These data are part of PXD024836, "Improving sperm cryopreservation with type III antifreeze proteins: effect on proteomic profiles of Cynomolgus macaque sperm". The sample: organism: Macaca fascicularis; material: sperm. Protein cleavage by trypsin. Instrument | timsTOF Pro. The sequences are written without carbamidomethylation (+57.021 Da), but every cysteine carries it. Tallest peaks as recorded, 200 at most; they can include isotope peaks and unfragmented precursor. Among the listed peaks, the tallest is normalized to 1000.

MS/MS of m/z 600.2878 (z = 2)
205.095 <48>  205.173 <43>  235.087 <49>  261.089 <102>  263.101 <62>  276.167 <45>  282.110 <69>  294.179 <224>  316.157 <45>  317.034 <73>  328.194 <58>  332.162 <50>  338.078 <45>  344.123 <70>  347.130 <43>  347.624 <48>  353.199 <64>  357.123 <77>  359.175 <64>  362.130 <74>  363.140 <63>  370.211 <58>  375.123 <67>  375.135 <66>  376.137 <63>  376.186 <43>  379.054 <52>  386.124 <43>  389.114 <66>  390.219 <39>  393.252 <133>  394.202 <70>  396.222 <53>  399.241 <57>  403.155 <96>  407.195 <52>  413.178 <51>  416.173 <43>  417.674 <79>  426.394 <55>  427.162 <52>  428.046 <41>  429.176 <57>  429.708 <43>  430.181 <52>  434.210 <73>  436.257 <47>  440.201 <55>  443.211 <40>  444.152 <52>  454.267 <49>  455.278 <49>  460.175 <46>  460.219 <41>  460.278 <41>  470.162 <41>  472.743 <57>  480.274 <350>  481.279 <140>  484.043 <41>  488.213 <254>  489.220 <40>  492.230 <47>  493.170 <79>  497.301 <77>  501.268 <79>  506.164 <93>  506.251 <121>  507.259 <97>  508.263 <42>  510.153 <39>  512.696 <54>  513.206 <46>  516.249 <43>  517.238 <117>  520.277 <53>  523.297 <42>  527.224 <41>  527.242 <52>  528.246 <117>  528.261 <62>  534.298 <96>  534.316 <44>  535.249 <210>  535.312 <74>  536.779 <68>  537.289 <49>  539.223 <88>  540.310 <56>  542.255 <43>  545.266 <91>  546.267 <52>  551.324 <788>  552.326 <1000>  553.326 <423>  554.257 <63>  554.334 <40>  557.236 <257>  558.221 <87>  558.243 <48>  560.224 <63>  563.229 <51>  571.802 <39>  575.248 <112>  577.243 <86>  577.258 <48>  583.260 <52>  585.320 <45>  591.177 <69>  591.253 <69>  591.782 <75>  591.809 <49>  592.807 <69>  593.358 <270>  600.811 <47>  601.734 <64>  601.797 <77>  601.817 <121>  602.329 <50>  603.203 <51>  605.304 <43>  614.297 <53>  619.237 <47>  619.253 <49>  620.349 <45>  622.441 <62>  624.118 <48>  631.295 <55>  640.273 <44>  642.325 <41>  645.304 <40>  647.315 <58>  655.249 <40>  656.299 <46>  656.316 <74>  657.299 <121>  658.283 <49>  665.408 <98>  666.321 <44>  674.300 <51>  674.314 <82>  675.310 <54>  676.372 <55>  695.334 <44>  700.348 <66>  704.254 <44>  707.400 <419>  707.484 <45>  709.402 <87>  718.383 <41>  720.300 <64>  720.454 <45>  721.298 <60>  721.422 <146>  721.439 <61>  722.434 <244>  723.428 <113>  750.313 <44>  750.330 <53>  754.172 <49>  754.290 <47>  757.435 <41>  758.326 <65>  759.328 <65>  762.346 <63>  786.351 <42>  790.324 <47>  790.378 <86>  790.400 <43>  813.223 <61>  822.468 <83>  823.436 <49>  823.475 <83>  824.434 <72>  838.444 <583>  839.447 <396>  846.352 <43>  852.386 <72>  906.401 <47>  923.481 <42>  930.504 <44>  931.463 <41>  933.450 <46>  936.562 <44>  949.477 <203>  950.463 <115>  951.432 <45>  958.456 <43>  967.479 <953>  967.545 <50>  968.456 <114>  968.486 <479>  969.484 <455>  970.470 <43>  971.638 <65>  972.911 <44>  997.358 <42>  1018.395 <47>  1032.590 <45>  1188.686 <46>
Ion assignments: 294.179 = y2 | 393.252 = y3 | 480.274 = y4 | 593.358 = y5 | 707.400 = y6 | 838.444 = y7 | 967.479 = y8 | 362.130 = b3 | 493.170 = b4 | 720.300 = b6 | 906.401 = b8 | 276.167 = y2-H2O | 949.477 = y8-H2O | 950.463 = y8-NH3 | 344.123 = b3-H2O | 205.095 = a2 | 591.782 = parent-NH3++ | 488.213 = internal-EMNI | 506.164 = internal-MEMN | 481.279 = y4 iso1 | 489.220 = internal-EMNI iso1 | 721.298 = b6 iso1 | 839.447 = y7 iso1 | 968.486 = y8 iso1 | 969.484 = y8 iso2
Shortlist: {"TMEMNISVFK": "99%"}
Formula: C52H86N12O16S2; Precursor error: -9.6 ppm; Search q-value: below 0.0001